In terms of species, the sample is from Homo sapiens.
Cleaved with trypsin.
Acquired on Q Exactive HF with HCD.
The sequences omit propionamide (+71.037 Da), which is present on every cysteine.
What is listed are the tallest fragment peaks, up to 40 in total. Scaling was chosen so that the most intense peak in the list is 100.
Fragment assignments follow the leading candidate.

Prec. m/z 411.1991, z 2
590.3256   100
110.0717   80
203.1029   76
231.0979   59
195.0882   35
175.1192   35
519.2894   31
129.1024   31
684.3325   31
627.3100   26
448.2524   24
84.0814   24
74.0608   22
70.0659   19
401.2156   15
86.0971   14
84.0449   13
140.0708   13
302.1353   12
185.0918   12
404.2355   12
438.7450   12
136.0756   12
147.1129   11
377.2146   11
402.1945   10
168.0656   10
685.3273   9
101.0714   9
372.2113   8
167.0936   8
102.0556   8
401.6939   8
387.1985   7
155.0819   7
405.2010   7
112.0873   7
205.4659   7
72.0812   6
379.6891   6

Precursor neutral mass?
Evaluating 2 × (m/z − 1.00728) gives 820.384 Da.

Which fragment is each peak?
P immonium 70.0659
E-H2O immonium 84.0449
E immonium 102.0556
H immonium 110.0717
R-NH3 immonium 112.0873
a2 167.0936
y1 175.1192
b2 195.0882
y3 401.2156
prec-H2O++ 402.1945
y5 627.3100
y6 684.3325

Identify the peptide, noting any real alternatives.
HGPEPER [95%]

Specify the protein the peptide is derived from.
Sterile alpha motif domain-containing protein 1 (SAMD1, Q6SPF0), residues 62 to 68.